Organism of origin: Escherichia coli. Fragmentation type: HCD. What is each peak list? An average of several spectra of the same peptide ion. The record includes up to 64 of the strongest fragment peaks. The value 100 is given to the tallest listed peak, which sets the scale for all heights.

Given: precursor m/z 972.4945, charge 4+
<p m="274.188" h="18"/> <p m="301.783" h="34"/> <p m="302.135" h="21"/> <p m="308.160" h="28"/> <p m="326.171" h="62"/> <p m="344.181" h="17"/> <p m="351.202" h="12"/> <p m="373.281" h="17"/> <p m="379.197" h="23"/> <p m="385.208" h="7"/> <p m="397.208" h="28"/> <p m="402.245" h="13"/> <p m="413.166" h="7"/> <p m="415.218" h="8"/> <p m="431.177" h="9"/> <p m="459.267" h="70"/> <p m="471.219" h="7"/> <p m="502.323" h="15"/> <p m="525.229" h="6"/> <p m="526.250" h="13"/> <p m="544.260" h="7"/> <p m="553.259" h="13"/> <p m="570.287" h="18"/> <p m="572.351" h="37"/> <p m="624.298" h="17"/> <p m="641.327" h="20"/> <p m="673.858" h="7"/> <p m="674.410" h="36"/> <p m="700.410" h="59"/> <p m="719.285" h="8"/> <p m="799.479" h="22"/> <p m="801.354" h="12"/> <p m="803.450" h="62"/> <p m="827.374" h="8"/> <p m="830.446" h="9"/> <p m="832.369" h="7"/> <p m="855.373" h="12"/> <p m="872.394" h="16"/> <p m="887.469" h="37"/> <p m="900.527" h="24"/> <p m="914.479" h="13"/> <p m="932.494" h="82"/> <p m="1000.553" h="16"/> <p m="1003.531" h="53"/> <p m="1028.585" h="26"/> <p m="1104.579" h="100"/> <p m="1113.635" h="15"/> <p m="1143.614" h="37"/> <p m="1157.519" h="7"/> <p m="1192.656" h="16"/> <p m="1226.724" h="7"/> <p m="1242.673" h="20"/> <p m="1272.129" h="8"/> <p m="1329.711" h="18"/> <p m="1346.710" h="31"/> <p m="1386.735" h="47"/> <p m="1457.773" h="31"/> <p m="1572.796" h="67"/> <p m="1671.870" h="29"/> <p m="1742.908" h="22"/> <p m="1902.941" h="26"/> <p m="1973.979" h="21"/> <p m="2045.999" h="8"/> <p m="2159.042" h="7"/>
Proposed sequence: GEVVNAAC[+57.0215]AVDAGSVDQTVQLGQVRTATLKQAGATSSAVG - toss-up, 60%
Matched peaks:
385.208: b4
553.259: b6-NH3
570.287: b6
624.298: b7-NH3
641.327: b7
801.354: b8
855.373: b9-NH3
872.394: b9
1157.519: b12